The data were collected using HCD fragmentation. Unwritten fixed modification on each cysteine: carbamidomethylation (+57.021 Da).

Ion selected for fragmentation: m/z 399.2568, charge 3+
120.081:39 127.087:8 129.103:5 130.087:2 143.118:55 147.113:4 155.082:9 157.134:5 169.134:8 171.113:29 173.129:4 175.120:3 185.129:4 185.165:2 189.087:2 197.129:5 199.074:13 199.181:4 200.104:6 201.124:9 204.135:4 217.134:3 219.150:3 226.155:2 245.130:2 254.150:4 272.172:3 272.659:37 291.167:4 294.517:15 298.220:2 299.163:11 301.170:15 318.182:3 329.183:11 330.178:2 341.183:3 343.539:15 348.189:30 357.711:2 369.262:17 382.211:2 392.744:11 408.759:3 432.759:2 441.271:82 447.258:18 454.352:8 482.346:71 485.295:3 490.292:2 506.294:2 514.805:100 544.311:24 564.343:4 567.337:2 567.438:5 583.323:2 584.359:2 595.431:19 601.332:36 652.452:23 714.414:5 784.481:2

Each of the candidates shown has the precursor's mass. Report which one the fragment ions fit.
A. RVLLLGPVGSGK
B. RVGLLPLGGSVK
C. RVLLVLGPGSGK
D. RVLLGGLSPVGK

Chosen: A (RVLLLGPVGSGK).

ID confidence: almost certain, 99%
Peak annotations: 147.113 is y(1), 204.135 is y(2), 291.167 is y(3), 348.189 is y(4), 447.258 is y(5), 544.311 is y(6), 272.659 is y(6)^2, 601.332 is y(7), 301.170 is y(7)^2, 714.414 is y(8), 357.711 is y(8)^2, 369.262 is b(3), 482.346 is b(4), 595.431 is b(5), 298.220 is b(5)^2, 652.452 is b(6), 129.103 is y(1)-H2O, 130.087 is y(1)-NH3, 330.178 is y(4)-H2O, 583.323 is y(7)-H2O, 454.352 is a(4), 567.438 is a(5), 254.150 is internal-GPV, 341.183 is internal-PVGS